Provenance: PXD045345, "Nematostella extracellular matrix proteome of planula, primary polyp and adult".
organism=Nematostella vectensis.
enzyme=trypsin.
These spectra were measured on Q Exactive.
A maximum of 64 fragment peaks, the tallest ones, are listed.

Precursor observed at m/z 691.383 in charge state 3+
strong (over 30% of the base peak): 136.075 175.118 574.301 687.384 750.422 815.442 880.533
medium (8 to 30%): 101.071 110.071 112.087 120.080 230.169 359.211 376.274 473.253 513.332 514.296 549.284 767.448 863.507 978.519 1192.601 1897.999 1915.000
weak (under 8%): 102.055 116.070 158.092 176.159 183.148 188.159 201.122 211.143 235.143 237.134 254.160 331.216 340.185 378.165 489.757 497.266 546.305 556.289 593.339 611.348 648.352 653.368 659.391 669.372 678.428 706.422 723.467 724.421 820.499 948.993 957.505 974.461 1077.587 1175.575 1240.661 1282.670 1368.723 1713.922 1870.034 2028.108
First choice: [TMT6plex]-ENTIQYVDLPRPLER (firm, 99%)
Intensity explained: 76% | Bonds covered: 9 of 14 | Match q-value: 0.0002 | From protein: Dipeptidyl peptidase 9 (NEMVEDRAFT_v1g161332, A7RPQ4) | Residues: 70-84
Fragment ions: immonium Q 101.07 | immonium E 102.06 | immonium R-17 112.09 | immonium Y 136.08 | y1-17 158.09 | y1 175.12 | internal-LP-28 183.15 | internal-LP 211.14 | cleaved tag 230.17 | internal-PR 254.16 | a1 331.22 | internal-PLE 340.19 | b1 359.21 | internal-YVD 378.17 | b2 473.25 | y4-17 497.27 | y4 514.30 | a3 546.31 | b3-18 556.29 | b3 574.30 | internal-PRPLE 593.34 | y5-17 653.37 | a4 659.39 | b4-18 669.37 | b4 687.38 | y6-17 750.42 | y6 767.45 | b5 815.44 | y7-17 863.51 | y7 880.53 | b8-17 1175.58 | b8 1192.60 | y10-17 1240.66 | y11-17 1368.72 | y14 1713.92 | b14 1898.00